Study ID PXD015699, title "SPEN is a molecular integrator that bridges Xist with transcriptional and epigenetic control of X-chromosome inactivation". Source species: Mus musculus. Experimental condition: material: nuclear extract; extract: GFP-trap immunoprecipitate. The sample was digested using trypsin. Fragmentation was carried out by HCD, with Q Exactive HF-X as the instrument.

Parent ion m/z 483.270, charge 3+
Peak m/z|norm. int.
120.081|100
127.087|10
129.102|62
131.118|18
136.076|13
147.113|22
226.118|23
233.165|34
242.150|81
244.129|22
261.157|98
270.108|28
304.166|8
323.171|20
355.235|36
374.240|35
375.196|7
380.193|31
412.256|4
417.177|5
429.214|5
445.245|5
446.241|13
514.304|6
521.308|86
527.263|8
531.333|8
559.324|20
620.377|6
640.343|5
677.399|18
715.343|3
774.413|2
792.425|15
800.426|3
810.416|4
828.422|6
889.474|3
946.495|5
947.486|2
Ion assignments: 147.113 is y1 +K, 261.157 is y2 +N, 374.240 is y3 +L, 521.308 is y4 +F, 620.377 is y5 +V, 677.399 is y6 +G, 792.425 is y7 +D, 889.474 is y8 +P, 445.245 is y8++, 946.495 is y9 +G, 242.150 is b2 +IQ, 355.235 is b3 +L, 559.324 is b5 +FG, 828.422 is b8 +PDG, 129.102 is y1-H2O, 244.129 is y2-NH3, 774.413 is y7-H2O, 810.416 is b8-H2O, 800.426 is a8, 270.108 is internal GPD, 304.166 is internal GVF, 417.177 is internal FGPD, 446.241 is internal QLFG, 120.081 is immonium F
Possible identities: {"IQLFGPDGVFLNK": "firm"}
Modified residues: none
Calculated monoisotopic mass: 1446.7871 Da
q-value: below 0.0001
Source protein: E3 ubiquitin-protein ligase TRIM71 (Trim71, Q1PSW8)
Protein positions: 711-723